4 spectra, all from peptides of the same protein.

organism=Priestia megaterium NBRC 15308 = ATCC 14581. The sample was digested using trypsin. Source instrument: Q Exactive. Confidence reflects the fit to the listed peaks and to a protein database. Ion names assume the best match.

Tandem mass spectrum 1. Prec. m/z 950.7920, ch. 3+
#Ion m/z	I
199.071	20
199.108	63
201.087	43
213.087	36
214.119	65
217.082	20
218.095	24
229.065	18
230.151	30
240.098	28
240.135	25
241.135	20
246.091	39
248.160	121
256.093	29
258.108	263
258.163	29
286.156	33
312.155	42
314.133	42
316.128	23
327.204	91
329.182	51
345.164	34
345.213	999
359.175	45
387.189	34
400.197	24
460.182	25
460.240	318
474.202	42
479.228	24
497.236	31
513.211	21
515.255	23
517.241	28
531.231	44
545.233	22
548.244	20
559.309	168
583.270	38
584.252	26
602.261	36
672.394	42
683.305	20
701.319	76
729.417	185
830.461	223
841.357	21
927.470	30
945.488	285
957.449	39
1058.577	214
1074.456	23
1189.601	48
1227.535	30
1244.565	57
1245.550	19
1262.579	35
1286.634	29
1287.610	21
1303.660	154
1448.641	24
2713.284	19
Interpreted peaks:
345.21 y3
460.24 y4
945.49 y9
258.11 b3
830.46 y8
1058.58 y10
729.42 y7
559.31 y5
1303.66 y12
248.16 y2
327.20 y3-H2O
701.32 b8-H2O
214.12 internal VN
199.11 internal PT
1244.57 b14-H2O
329.18 internal AVGT
1189.60 y11
359.18 internal NML
201.09 internal EA
672.39 y6
314.13 internal DPT
474.20 internal TGEW
312.16 internal VDP
957.45 b11-H2O
246.09 internal NM
213.09 internal DP
1262.58 b14
387.19 internal LDTG
286.16 internal WV
497.24 b6-H2O
927.47 y9-H2O
230.15 y2-H2O
1286.63 y12-NH3
240.10 b3-H2O
1448.64 b15
218.10 internal NM-CO
400.20 internal WVN
316.13 internal EW
217.08 internal DT
199.07 internal DT-H2O
1245.55 b14-NH3
Top hit: GEAVGTGFNAATGEWVNMLDTGIVDPTK
Posterior probability: 0.99

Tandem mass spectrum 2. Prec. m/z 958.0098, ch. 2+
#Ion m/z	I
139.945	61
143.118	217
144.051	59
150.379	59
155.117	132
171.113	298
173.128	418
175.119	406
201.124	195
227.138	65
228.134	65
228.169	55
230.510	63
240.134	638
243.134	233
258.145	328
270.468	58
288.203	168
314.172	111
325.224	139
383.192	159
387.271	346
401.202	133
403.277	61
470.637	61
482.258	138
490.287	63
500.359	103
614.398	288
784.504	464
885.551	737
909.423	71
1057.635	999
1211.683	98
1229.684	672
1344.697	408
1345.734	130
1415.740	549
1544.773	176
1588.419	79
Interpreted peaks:
1057.64 y10
885.55 y8
1229.68 y12
240.13 b3-H2O
1415.74 y14
784.50 y7
173.13 internal SI-CO
175.12 y1
387.27 y3
258.15 b3
171.11 b2
614.40 y5
243.13 internal IE
143.12 a2
201.12 internal SI
288.20 y2
482.26 b5-H2O
401.20 internal ASIE
314.17 internal IEA
500.36 y4
1211.68 y12-H2O
228.13 internal IN
Top hit: VASIEADGDTATGINIVLR
Posterior probability: 0.99

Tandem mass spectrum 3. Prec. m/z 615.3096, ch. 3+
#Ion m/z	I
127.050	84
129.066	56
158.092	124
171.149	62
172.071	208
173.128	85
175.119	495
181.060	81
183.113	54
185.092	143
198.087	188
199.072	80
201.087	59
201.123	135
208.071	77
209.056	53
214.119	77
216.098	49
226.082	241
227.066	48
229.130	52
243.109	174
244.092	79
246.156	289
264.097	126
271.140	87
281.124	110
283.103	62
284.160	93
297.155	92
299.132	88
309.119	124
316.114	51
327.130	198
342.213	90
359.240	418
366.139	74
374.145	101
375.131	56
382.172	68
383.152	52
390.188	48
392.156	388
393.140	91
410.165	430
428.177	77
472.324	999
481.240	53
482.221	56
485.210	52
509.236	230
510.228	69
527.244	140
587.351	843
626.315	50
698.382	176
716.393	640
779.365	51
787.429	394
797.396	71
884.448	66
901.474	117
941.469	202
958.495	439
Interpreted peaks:
472.32 y4
587.35 y5
716.39 y6
175.12 y1
958.50 y9
359.24 y3
787.43 y7
246.16 y2
226.08 b2-H2O
172.07 internal NG
941.47 y9-NH3
327.13 b3-H2O
698.38 y6-H2O
243.11 internal NGA
527.24 b5-H2O
201.12 internal TV
158.09 y1-NH3
901.47 y8
342.21 y3-NH3
271.14 internal VNG
173.13 internal TV-CO
244.09 b2
214.12 internal VN
428.18 b4-H2O
884.45 y8-NH3
201.09 internal AE
129.07 internal GA
183.11 internal TV-H2O
229.13 y2-NH3
316.11 internal AED
626.32 b6-H2O
216.10 a2
227.07 b2-NH3
Top hit: ENTTVVNGAGNAEDILAR
Posterior probability: 0.99

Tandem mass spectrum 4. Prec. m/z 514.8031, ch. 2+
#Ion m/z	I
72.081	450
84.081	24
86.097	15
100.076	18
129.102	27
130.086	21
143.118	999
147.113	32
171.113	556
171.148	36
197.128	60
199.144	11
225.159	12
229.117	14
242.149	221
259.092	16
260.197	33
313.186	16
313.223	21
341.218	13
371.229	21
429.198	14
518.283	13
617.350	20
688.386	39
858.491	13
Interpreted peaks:
143.12 a2
171.11 b2
72.08 imm V
242.15 b3
688.39 y6
260.20 y2
147.11 y1
129.10 y1-H2O
84.08 imm K-NH3
313.22 a4
371.23 y3-H2O
130.09 y1-NH3
617.35 y5
259.09 internal EE
86.10 imm L/I
429.20 internal AVEE
229.12 internal VE
858.49 y8
341.22 b4
518.28 y4
Top hit: AVAVAVEELK
Posterior probability: 0.99

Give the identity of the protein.
Chaperonin GroEL (groL, A0A0B6APH8).

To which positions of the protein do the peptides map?
AVAVAVEELK (122-131), ENTTVVNGAGNAEDILAR (326-343), VASIEADGDTATGINIVLR (424-442), GEAVGTGFNAATGEWVNMLDTGIVDPTK (468-495).

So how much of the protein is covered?
Out of 543 residues, 75; that is 14%.